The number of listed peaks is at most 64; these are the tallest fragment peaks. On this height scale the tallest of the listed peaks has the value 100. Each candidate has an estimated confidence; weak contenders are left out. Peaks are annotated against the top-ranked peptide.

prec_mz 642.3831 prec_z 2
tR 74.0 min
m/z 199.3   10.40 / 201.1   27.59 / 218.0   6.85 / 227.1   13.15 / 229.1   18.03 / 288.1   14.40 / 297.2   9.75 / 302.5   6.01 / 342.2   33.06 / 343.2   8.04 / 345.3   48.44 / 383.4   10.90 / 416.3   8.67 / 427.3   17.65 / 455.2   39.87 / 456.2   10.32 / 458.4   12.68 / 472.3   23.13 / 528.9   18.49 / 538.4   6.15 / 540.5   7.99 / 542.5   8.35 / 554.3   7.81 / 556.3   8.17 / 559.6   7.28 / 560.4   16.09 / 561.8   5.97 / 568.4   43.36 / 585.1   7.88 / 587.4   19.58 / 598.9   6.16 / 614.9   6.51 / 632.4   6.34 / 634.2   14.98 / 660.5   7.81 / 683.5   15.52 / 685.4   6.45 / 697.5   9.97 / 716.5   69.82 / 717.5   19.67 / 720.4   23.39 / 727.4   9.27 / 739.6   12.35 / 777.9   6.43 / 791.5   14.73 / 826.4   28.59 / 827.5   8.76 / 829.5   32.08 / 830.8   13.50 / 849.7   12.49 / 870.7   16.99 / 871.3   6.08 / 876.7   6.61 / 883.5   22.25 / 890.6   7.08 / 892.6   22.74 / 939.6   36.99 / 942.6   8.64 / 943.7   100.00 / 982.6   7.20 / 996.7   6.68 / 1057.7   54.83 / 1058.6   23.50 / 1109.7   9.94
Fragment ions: 288.1 (y2), 345.3 (y3), 458.4 (y4), 587.4 (y5), 716.5 (y6), 829.5 (y7), 942.6 (y8), 1057.7 (y9), 227.1 (b2), 342.2 (b3), 455.2 (b4), 568.4 (b5), 697.5 (b6), 826.4 (b7), 939.6 (b8), 996.7 (b9), 1109.7 (b10), 199.3 (a2), 427.3 (a4), 456.2 (b4 isotope), 717.5 (y6 isotope), 827.5 (b7 isotope), 1058.6 (y9 isotope)
Possible peptides:
#1 IIDLIEELGIR, probability 0.99
Modified residues: none
Cleavages seen: 9 of 10
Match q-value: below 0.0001
From protein: PAC2 family protein (H641_01341, U1GJD6)
Taxon: Cutibacterium granulosum
Order taken from the database: none

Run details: The sample under study is from Cutibacterium granulosum DSM 20700. Proteins were cut into peptides with trypsin. Fragmentation by CID; spectra measured on Orbitrap Fusion Lumos. Fragments were measured at unit resolution, so match them within 0.5 m/z.